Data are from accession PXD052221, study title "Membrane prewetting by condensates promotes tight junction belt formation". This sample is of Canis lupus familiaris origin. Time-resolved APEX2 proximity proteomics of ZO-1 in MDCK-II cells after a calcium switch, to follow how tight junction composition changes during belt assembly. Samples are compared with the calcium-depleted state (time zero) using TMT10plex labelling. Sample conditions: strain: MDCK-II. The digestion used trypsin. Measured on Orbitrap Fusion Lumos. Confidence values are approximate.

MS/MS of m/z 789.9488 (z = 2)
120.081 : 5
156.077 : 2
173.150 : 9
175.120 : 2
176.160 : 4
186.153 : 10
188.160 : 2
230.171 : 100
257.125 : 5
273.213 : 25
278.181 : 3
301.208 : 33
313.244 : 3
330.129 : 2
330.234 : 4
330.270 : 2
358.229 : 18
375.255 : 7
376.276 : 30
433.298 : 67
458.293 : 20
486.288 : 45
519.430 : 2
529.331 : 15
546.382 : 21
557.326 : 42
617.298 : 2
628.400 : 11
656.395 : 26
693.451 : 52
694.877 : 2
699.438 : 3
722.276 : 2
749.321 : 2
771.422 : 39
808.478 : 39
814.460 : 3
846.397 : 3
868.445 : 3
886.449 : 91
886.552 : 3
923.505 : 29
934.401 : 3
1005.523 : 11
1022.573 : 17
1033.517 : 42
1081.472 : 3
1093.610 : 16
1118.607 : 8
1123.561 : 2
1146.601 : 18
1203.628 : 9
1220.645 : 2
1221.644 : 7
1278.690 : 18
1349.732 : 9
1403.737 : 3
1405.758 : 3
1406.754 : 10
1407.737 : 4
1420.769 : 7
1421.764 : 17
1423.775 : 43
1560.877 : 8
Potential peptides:
- [TMT6plex]-AGQAVDDFIGK[TMT6plex]	firm, 99%
Elemental formula: C65[13C]8H117N15[15N]2O21 | Calculated monoisotopic mass: 1577.8819 Da | Bond coverage: 10 of 10 | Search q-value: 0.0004 | Source protein: 6-phosphogluconate dehydrogenase, decarboxylating (PGD, A0A8C0NZ22) | Measured neutral mass: 1577.883 Da | Order taken from the database: none
Interpreted peaks:
mz,ion
376.276,y1
433.298,y2
546.382,y3
693.451,y4
808.478,y5
923.505,y6
1022.573,y7
1093.610,y8
1278.690,y10
301.208,b1
358.229,b2
486.288,b3
557.326,b4
656.395,b5
771.422,b6
886.449,b7
1033.517,b8
1146.601,b9
1203.628,b10
868.445,b7-H2O
273.213,a1
330.234,a2
458.293,a3
529.331,a4
628.400,a5
1005.523,a8
1118.607,a9
257.125,int. GQA
330.129,int. VDD
120.081,immonium F
230.171,tag ion